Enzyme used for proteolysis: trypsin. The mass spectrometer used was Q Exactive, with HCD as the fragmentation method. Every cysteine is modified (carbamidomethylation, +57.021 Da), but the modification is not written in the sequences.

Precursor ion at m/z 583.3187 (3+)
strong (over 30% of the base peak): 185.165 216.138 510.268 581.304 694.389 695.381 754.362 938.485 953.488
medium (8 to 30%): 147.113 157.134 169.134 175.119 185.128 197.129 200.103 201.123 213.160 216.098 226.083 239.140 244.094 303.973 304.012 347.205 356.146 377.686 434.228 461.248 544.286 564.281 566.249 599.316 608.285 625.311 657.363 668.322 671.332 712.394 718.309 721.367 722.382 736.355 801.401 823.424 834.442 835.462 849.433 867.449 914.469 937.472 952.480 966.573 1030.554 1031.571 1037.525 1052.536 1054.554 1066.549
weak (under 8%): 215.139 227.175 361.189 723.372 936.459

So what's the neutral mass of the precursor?
A neutral mass of 1746.934 Da follows from (m/z − 1.00728) × 3.

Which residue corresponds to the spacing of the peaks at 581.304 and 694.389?
Delta = 113.085; match: leucine or isoleucine (L/I) (residue mass 113.084).

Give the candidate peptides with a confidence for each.
VIGNQSLVNELAYTAR (prob. 99%)

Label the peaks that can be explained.
175.119 y1
185.165 a2
213.160 b2
347.205 y3
510.268 y4
564.281 y5-NH3
581.304 y5
599.316 b6
694.389 y6
712.394 b7
823.424 y7
937.472 y8
1037.525 b10-NH3
1054.554 b10

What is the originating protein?
Delta(3,5)-Delta(2,4)-dienoyl-CoA isomerase, mitochondrial (ECH1, A0A3Q1LZE5), residues 279 to 294; it is shared, with other genes numbering 1.

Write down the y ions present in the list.
y1, y3, y4, y5, y6, y7 and y8.

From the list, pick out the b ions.
b2, b6, b7 and b10.

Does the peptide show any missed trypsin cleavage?
It has none.